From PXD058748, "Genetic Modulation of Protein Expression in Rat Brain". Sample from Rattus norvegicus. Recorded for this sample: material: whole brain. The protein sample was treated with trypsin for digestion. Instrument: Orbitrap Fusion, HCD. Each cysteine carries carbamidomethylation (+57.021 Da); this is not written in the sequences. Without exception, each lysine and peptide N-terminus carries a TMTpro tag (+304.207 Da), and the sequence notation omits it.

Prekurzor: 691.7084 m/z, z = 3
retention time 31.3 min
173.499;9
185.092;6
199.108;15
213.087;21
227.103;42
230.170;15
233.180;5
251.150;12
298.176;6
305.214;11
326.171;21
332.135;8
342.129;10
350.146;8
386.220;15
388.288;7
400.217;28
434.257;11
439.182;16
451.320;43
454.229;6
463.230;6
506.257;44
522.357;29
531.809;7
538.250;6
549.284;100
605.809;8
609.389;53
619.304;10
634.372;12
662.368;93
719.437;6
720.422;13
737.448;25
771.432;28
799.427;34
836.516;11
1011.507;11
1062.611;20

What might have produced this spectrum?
{"EDLHPDPEVQSAK": 0.99}

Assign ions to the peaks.
185.092 PD-28 internal; 199.108 PE-28 internal; 213.087 PD internal; 227.103 PE internal; 251.150 LH internal; 305.214 intact tag; 326.171 PEV internal; 342.129 DPE internal; 350.146 HPD internal; 400.217 b(4)^2; 434.257 b(1); 439.182 PDPE internal; 451.320 y(1); 454.229 PEVQ internal; 463.230 DLHP internal; 506.257 b(6)^2; 522.357 y(2); 531.809 y(7)^2; 538.250 PDPEV internal; 549.284 b(2); 609.389 y(3); 619.304 b(8)^2; 634.372 a(3); 662.368 b(3); 719.437 y(4)-18; 720.422 y(4)-17; 737.448 y(4); 771.432 a(4); 799.427 b(4); 836.516 y(5); 1011.507 b(6); 1062.611 y(7)

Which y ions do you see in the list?
y1, y2, y3, y4, y5 and y7.